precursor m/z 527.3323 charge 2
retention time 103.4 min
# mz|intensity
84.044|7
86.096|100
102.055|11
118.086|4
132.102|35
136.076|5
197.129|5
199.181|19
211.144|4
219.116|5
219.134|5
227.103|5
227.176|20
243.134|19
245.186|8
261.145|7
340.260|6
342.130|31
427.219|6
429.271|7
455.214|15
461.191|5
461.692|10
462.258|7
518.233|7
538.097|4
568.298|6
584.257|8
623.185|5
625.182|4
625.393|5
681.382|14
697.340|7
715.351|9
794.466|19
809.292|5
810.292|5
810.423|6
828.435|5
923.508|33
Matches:
1. LLLDVAPLSL | fairly high
Modifications: none | Formula: C50H88N10O14 | Monoisotopic mass: 1052.6481 Da | Error: +1.8 ppm | Intensity explained: 41% | Observed mass: 1052.650 Da | Residues whose order the peaks leave open: D4-A6, P7-L8
Interpreted peaks: 86.096 immonium L/I, 132.102 y1, 227.176 b2, 199.181 a2, 429.271 y4, 340.260 b3, 625.393 b6, 219.134 y2, 211.144 internal PL
Probably mixed in: IILPEDIEL, charge 2, m/z 527.81; its peaks: 261.145 y2, 681.382 b6, 715.351 y6, 794.466 b7, 828.435 y7, 923.508 b8

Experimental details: Species: Homo sapiens. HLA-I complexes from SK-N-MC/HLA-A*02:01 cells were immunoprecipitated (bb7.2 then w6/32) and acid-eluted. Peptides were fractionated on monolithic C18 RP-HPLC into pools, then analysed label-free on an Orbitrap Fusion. Sample conditions: run type: fraction series; strain: SK-N-MC expressing HLA-A*02:01; material: cells; health: Ewing sarcoma; treatment: interferon gamma; dose: 100 IU/mL; time: 24 h; extract: HLA class I peptides (bb7.2 immunoprecipitation); fraction: 4. No protease was added before measurement. MS2 spectra: HCD, acquired on Orbitrap Fusion.